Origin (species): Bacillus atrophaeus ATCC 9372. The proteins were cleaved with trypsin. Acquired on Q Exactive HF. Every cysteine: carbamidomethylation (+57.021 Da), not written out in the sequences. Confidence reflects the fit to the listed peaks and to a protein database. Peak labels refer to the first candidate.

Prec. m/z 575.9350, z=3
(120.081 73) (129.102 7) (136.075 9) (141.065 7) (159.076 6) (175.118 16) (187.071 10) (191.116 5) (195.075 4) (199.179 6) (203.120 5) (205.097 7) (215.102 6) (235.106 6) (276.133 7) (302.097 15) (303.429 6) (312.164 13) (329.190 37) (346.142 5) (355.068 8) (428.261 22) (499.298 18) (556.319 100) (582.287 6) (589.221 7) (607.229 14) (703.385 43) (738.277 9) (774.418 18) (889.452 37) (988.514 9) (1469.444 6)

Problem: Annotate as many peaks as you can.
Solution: y(1) 175.118 | y(3) 329.190 | y(4) 428.261 | y(5) 499.298 | y(6) 556.319 | y(7) 703.385 | y(8) 774.418 | y(9) 889.452 | y(10) 988.514 | b(2) 187.071 | b(3) 302.097 | b(6) 607.229 | b(7) 738.277 | y(3)-NH3 312.164 | b(6)-H2O 589.221 | a(2) 159.076 | FG internal 205.097 | VD internal 215.102 | FS internal 235.106 | AFG internal 276.133 | MVD internal 346.142 | immonium F 120.081

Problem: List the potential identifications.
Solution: ADDFSAMVDAFGAVGPR
Assignment confidence: 0.99
Alternatives: none in contention

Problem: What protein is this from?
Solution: Fatty acid beta-hydroxylating cytochrome P450 (BATR1942_19655, A0ABN3ZH56), residues 165 to 181.

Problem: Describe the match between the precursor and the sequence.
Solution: Referenced to the computed m/z of 575.9349, the error is +0.2 ppm.

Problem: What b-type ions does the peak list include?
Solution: b2, b3, b6 and b7.

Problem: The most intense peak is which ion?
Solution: m/z 556.319 is y(6): the last 6 residues (GAVGPR), charge 1+.